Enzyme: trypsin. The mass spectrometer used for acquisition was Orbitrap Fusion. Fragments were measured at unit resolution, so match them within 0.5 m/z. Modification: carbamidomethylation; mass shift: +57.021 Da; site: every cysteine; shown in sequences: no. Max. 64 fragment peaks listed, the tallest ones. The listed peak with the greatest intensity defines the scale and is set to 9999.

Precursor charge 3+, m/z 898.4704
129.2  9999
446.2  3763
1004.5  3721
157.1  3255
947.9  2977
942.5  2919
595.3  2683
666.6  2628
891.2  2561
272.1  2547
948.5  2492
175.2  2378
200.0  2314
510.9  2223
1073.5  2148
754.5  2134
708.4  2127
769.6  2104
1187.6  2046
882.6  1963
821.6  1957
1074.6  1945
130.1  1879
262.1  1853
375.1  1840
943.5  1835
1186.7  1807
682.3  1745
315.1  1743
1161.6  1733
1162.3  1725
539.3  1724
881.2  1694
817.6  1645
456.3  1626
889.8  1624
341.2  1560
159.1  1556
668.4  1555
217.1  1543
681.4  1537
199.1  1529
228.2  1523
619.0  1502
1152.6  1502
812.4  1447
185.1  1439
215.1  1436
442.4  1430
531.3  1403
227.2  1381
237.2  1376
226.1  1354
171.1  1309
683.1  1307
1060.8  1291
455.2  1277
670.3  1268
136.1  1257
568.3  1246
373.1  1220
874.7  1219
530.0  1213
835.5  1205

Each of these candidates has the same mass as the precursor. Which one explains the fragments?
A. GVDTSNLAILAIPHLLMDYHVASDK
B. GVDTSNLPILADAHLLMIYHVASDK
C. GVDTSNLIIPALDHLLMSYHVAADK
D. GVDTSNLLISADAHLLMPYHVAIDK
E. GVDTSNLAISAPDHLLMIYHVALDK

Best fit: D
Counting the matched b and y ions gives 8 for A, 9 for B, 11 for C, 17 for D and 11 for E.

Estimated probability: 99%
Annotation: a2 or y1-H2O = 129.2; Imm-Y = 136.1; b2 = 157.1; y2 = 262.1; b3 = 272.1; b4 = 373.1; y3 = 375.1; y4 = 446.2; b7-NH3 = 670.3; y6 = 682.3; b15++ or y13++ = 754.5; y16++ = 891.2; y8 = 942.5; y8 iso1 = 943.5; y18++ = 1004.5; y19++ = 1060.8; y9 = 1073.5; y21++ = 1161.6; y10 or b12 = 1186.7